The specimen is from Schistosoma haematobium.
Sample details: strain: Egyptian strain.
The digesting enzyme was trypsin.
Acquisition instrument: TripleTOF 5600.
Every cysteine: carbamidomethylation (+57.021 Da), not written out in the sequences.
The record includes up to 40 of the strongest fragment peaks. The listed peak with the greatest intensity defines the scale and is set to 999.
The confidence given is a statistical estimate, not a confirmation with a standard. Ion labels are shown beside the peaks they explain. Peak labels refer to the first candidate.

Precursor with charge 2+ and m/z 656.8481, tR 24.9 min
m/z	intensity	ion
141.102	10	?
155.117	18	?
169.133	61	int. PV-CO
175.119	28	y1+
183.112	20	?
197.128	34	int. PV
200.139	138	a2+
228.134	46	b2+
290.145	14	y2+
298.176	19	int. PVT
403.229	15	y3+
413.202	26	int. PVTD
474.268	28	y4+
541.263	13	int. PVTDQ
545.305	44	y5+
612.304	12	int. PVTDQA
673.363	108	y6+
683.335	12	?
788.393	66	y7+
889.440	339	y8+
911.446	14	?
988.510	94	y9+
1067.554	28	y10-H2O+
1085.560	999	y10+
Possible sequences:
- NIPVTDQAAIDR - confident, 99%
Modified residues: none
Protein: Enolase (ENO1_1, A0A095AJN4)
Organism: Schistosoma haematobium
Neutral mass: 1311.682 Da
Residues the ladder does not order: N1-I2